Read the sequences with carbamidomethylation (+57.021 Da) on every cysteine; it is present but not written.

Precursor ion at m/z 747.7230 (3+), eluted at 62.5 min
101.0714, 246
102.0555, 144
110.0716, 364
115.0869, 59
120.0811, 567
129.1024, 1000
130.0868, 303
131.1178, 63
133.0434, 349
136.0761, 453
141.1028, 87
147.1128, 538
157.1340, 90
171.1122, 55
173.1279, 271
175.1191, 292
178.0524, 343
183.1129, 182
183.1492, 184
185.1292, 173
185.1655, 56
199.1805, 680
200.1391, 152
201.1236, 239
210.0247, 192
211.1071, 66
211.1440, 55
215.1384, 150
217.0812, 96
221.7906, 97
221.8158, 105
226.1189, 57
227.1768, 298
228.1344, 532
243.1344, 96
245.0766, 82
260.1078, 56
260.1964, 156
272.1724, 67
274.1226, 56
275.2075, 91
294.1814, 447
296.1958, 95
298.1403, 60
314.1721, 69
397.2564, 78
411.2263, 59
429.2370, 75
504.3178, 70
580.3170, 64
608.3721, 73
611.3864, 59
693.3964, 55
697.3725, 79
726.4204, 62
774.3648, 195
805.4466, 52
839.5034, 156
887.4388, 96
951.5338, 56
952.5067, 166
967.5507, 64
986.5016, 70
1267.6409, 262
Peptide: DETKTQAIVCQQLDLTHLK (prob. 99%)
Error: +0.0 ppm; Share of listed intensity explained: 35%; Bond coverage: 11 of 18; Protein match: ATP-binding cassette sub-family E member 1 (ABCE1, P61221); Observed mass: 2240.147 Da; Order taken from the database: D1-E2, T3-A7, C10-Q11, L15-T16
What each peak is:
101.0714, 246 "imm(Q)"
102.0555, 144 "imm(E)"
110.0716, 364 "imm(H)"
115.0869, 59 "?"
120.0811, 567 "?"
129.1024, 1000 "y1-H2O"
130.0868, 303 "y1-NH3"
131.1178, 63 "?"
133.0434, 349 "imm(C(cam))"
136.0761, 453 "?"
141.1028, 87 "?"
147.1128, 538 "y1"
157.1340, 90 "?"
171.1122, 55 "?"
173.1279, 271 "?"
175.1191, 292 "?"
178.0524, 343 "?"
183.1129, 182 "?"
183.1492, 184 "?"
185.1292, 173 "?"
185.1655, 56 "?"
199.1805, 680 "?"
200.1391, 152 "?"
201.1236, 239 "?"
210.0247, 192 "?"
211.1071, 66 "?"
211.1440, 55 "?"
215.1384, 150 "?"
217.0812, 96 "a2"
221.7906, 97 "?"
221.8158, 105 "?"
226.1189, 57 "?"
227.1768, 298 "?"
228.1344, 532 "?"
243.1344, 96 "?"
245.0766, 82 "b2"
260.1078, 56 "?"
260.1964, 156 "y2"
272.1724, 67 "?"
274.1226, 56 "?"
275.2075, 91 "?"
294.1814, 447 "?"
296.1958, 95 "?"
298.1403, 60 "?"
314.1721, 69 "?"
397.2564, 78 "y3"
411.2263, 59 "?"
429.2370, 75 "?"
504.3178, 70 "?"
580.3170, 64 "?"
608.3721, 73 "?"
611.3864, 59 "y5"
693.3964, 55 "?"
697.3725, 79 "?"
726.4204, 62 "y6"
774.3648, 195 "b7"
805.4466, 52 "?"
839.5034, 156 "y7"
887.4388, 96 "b8"
951.5338, 56 "?"
952.5067, 166 "?"
967.5507, 64 "y8"
986.5016, 70 "b9"
1267.6409, 262 "?"

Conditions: Sample species: Homo sapiens. Conditions of this sample: material: colon tissue; method: LC-MS/MS, Q Exactive HF. Enzymatic digestion was performed using trypsin. MS2 fragmentation method: HCD.